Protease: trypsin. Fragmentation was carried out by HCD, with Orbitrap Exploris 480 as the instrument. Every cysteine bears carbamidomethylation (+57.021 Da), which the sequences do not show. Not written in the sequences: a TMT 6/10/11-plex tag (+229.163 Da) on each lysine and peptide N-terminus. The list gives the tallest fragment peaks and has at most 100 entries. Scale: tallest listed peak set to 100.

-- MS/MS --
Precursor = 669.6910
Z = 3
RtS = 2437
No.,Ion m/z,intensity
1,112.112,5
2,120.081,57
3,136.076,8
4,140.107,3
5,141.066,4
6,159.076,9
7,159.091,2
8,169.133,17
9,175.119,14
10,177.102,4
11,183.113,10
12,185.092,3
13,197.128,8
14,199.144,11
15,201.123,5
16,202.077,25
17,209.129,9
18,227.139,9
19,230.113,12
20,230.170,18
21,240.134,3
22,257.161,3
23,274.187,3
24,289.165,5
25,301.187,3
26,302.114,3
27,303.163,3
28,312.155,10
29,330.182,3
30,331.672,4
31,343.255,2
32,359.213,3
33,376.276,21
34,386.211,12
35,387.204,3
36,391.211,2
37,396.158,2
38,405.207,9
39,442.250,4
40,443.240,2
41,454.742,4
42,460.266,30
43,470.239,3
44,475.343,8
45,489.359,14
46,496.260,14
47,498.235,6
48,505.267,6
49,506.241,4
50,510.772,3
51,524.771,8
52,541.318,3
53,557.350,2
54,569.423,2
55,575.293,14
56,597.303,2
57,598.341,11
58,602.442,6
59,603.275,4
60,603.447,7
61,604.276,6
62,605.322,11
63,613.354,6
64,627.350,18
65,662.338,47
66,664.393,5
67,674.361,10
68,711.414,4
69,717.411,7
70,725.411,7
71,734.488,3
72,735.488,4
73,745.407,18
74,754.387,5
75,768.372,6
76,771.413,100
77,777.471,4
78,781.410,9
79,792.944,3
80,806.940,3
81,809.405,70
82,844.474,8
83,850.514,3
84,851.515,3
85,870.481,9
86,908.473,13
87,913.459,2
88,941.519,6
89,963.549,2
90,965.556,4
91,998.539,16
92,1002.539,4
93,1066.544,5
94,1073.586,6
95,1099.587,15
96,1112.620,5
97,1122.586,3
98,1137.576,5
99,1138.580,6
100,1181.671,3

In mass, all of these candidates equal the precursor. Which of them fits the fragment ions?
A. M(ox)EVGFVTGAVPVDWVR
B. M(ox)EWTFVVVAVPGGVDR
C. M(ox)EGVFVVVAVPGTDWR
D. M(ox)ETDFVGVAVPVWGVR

(A)

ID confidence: confident, 99%
Assigned peaks: 175.119: y1, 274.187: y2, 460.266: y3, 575.293: y4, 674.361: y5, 771.413: y6, 386.211: y6++, 870.481: y7, 941.519: y8, 998.539: y9, 1099.587: y10, 662.338: b4, 809.405: b5, 908.473: b6, 1066.544: b8, 1137.576: b9, 257.161: y2-NH3, 443.240: y3-NH3, 754.387: y6-NH3, 442.250: b2-CH4SO, 541.318: b3-CH4SO, 598.341: b4-CH4SO, 745.407: b5-CH4SO, 844.474: b6-CH4SO, 1002.539: b8-CH4SO, 1073.586: b9-CH4SO, 781.410: a5, 141.066: internal TG-H2O, 159.076: internal TG, 169.133: internal VP-CO, 183.113: internal VT-H2O, 197.128: internal VP, 201.123: internal VT, 230.113: internal TGA, 302.114: internal DW, 312.155: internal PVD, 498.235: internal PVDW, 597.303: internal PVDWV, 120.081: F immonium, 159.091: W immonium, 230.170: cleaved tag, 1138.580: b9 iso1